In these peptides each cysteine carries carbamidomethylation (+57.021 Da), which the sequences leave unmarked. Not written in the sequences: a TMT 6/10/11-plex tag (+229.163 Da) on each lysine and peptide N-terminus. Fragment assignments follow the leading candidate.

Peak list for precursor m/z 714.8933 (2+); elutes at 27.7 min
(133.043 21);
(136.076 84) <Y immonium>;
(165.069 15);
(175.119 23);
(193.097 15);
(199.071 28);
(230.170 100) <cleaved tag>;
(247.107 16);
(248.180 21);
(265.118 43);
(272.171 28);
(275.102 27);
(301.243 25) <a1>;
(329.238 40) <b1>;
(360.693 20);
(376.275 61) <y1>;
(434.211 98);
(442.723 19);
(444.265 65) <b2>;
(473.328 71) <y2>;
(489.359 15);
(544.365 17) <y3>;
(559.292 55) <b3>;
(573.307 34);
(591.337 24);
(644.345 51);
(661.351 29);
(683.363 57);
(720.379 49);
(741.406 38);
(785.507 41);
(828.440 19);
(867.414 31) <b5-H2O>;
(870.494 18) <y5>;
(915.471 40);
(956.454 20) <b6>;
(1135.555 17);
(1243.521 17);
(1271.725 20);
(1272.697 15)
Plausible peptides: {"VDN[Deamidated]YYAPK": 0.99}
Theoretical neutral mass: 1427.7702 Da
Mass error: +1.3 ppm
Bonds covered: 6 of 7
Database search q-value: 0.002
Protein match: dTDP-4-dehydrorhamnose 3,5-epimerase (rfbC, A0A6P1ZQ69)
Location: 133-140

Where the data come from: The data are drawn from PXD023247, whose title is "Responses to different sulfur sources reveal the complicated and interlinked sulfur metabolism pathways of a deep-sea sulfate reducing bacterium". The sample is from Oceanidesulfovibrio marinus. Conditions of this sample: run type: fraction series; strain: CS1; material: cells. Enzyme: trypsin. The measurements used Q Exactive Plus as the mass spectrometer and HCD for fragmentation.